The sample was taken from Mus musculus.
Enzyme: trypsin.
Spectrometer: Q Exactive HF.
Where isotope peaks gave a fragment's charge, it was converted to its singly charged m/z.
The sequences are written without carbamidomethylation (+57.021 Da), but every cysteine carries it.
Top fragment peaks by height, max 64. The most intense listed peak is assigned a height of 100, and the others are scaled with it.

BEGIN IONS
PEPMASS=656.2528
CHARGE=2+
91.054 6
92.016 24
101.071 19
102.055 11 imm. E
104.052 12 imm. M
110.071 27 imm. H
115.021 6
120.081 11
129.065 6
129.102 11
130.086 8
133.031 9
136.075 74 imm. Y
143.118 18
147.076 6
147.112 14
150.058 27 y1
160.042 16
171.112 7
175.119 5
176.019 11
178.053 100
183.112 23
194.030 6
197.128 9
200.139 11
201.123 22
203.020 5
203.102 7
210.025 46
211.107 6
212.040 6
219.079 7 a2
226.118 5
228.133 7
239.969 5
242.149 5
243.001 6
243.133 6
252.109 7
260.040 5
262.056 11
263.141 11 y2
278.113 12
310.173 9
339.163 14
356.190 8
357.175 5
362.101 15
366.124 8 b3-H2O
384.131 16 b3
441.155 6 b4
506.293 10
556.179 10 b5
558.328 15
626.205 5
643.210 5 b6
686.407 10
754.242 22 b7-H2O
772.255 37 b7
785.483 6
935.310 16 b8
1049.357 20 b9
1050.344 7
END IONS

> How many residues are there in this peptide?
The peptide is 11 residues long.

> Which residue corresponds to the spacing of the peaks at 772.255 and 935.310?
They sit 163.055 apart, and that matches tyrosine (Y) (residue mass 163.063).

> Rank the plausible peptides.
#1 DMHGDSEYNIM (99%)

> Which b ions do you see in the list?
b3, b4, b5, b6, b7, b8 and b9.

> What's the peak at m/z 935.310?
For m/z 935.310, the assignment is b8: the first 8 residues (DMHGDSEY), charge 1+.